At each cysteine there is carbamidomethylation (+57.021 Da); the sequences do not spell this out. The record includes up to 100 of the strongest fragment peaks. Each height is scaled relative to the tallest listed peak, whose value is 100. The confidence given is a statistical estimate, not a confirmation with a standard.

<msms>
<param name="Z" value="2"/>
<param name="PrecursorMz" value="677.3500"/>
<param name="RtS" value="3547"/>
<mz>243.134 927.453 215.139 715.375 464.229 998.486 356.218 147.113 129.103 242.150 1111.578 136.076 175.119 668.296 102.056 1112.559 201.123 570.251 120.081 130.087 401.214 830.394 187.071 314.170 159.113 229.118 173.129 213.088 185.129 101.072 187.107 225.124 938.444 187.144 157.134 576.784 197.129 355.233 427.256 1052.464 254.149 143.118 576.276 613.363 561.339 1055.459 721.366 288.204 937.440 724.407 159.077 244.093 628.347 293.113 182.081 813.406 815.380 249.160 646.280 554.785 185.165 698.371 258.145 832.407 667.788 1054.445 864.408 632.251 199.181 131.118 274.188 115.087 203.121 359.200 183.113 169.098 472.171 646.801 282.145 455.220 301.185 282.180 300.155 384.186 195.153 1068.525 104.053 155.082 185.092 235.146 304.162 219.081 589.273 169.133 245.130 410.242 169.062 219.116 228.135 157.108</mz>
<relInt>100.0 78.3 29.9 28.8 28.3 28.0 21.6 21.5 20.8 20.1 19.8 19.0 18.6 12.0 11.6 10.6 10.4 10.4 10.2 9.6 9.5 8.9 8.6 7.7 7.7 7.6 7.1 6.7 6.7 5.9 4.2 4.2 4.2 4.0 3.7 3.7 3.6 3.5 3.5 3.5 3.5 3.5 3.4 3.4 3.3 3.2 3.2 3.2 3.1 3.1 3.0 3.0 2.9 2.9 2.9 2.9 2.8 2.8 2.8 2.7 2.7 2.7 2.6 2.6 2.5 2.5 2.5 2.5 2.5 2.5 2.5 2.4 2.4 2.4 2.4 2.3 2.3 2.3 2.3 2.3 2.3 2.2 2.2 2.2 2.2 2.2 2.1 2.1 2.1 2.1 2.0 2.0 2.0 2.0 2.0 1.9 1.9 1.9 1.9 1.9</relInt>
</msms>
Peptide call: IQ[+0.9840]IAPDSGGLPER, 99%
Modified residues: deamidation on Q2; Elemental formula: C58H96N16O21; Precursor error: -6.0 ppm; Explained intensity: 56%; Bonds covered: 9 of 12; Protein: Far upstream element-binding protein 1 (FUBP1, Q96AE4); Position in protein: 134-146; Stretches of unproven order: I1-Q2, G8-L10
Explained peaks:
102.056 → imm(E)
157.108 → y1-H2O
157.134 → internal IA-CO
169.098 → internal AP
175.119 → y1
185.092 → internal PD-CO
185.129 → internal IA
213.088 → internal PD
215.139 → a2
225.124 → b2-H2O
228.135 → internal GGL
243.134 → b2
282.180 → internal IAP
304.162 → y2
314.170 → internal Q[+0.9840]IA
356.218 → b3
384.186 → y3-NH3
401.214 → y3
427.256 → b4
455.220 → y9-H2O²⁺
464.229 → y9²⁺
628.347 → y6
715.375 → y7
830.394 → y8
927.453 → y9
998.486 → y10
1111.578 → y11

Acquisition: The sample was obtained from Homo sapiens. Sample conditions: material: erythroid cells differentiated from umbilical cord blood; fraction: SCX fraction 2; method: label-free, Q Exactive. Proteolysis was carried out with trypsin. Method used for fragmentation: HCD.